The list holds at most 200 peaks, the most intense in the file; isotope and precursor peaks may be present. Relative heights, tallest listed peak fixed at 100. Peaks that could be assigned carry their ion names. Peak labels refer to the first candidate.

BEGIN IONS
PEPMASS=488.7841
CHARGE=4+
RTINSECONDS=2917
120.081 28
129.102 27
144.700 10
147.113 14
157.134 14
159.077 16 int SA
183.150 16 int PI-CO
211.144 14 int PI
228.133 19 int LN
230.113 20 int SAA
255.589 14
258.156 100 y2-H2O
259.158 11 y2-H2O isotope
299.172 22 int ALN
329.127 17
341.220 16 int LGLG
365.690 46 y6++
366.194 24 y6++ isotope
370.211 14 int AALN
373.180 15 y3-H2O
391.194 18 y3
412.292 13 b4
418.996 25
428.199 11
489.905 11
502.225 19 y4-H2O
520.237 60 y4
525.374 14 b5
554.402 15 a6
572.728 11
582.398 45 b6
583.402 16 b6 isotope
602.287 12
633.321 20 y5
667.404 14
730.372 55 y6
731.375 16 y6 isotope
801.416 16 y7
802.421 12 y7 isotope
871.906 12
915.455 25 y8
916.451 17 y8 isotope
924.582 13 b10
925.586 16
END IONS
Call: KILGLGLSAALNAPIEDTR
Conf.: 0.99
PTMs: none
Calculated monoisotopic mass: 1951.1102 Da
Bonds covered: 10 of 18
Precursor neutral mass: 1951.107 Da

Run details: The study covers Legionella pneumophila subsp. pneumophila and Legionella pneumophila subsp. pneumophila str. Philadelphia 1. The sample: strain: Philadelphia 1 (ATCC 33152); extract: StrepXT affinity purification, SDS-PAGE gel band. Proteins were subjected to digestion with trypsin. MS used: Orbitrap Exploris 240.